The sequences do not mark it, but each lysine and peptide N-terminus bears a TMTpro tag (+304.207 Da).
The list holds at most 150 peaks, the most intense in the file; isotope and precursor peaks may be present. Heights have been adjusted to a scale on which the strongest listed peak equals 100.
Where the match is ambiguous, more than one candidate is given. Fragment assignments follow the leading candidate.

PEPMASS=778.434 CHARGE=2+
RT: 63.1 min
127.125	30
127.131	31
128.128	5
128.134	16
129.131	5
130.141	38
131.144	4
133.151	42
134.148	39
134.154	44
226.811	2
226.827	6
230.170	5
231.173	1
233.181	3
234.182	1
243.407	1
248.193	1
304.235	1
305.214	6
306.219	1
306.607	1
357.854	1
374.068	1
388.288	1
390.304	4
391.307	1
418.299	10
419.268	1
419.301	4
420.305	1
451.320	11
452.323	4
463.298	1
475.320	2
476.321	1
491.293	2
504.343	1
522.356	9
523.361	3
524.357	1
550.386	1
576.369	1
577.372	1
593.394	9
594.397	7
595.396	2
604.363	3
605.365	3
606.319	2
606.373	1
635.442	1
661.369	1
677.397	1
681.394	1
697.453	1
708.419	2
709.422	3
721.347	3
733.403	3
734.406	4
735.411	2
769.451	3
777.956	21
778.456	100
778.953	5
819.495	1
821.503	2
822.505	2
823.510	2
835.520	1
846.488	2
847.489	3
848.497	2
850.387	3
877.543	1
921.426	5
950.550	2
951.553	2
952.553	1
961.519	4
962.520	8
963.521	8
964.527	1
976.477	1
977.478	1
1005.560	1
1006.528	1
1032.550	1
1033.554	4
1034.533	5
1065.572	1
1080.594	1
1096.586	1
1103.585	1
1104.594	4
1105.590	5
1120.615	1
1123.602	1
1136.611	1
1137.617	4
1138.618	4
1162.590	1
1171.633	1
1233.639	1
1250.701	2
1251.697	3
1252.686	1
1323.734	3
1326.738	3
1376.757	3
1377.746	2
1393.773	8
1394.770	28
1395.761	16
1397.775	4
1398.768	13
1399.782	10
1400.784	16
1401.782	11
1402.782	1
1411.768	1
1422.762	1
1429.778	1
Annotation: 451.320 y1 +K; 522.356 y2 +A; 635.442 y3 +I; 835.520 y5 +EA; 950.550 y6 +D; 1065.572 y7 +D; 491.293 b1 +W; 606.319 b2 +D; 721.347 b3 +D; 850.387 b4 +E; 921.426 b5 +A; 504.343 y2-H2O; 463.298 a1; 305.214 whole tag; 127.125 reporter ion; 127.131 reporter ion; 128.128 reporter ion; 128.134 reporter ion; 129.131 reporter ion; 130.141 reporter ion; 131.144 reporter ion; 133.151 reporter ion; 134.148 reporter ion; 134.154 reporter ion; 306.219 whole tag+i; 452.323 y1+i; 523.361 y2+i; 951.553 y6+i; 952.553 y6+2i
Peptide: WDDEAIAK
Probability correct: 99%
Other contenders: n/a
PTMs: only the fixed ones
Chemical formula: C58[13C]14H112N12[15N]4O21
Calculated mass: 1554.8539 Da
Bond coverage: 7 of 7
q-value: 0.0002
Residues whose order the peaks leave open: none
Looks chimeric with: LGEELDAAK, charge 2, m/z 777.45; its peaks: 475.320 b2; 593.394 y3; 604.363 b3; 708.419 y4; 733.403 b4; 821.503 y5; 846.488 b5; 961.519 b6; 1032.550 b7; 1103.585 b8; 1136.611 y8

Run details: Protease for the digest: trypsin. Data acquired on Orbitrap Fusion Lumos.